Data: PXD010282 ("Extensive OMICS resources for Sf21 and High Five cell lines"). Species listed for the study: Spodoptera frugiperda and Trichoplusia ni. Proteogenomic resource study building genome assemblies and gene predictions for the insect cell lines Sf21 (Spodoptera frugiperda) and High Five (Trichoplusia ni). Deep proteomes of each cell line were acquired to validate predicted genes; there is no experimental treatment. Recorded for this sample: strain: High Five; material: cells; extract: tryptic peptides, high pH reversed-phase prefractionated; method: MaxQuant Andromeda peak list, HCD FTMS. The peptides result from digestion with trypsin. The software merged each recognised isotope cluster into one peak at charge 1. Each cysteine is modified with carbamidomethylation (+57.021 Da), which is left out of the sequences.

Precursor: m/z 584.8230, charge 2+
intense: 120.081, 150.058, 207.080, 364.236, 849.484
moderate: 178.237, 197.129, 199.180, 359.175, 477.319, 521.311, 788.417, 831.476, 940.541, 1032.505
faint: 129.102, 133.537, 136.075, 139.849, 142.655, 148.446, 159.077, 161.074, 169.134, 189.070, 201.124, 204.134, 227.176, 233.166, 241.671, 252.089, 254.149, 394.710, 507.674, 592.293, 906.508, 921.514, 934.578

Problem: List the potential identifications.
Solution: LLHIIDSGIGM
Chance of being right: 0.99
Not ruled out: -

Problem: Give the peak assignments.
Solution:
- 150.058: y1 +M
- 207.080: y2 +G
- 227.176: b2 +LL
- 364.236: b3 +H
- 477.319: b4 +I
- 849.484: b8
- 189.070: y2-H2O
- 359.175: y4-H2O
- 831.476: b8-H2O
- 199.180: a2

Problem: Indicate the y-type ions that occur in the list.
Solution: y1 and y2.

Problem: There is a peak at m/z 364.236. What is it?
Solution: Peak m/z 364.236 -> b3: the first 3 residues (LLH), charge 1+.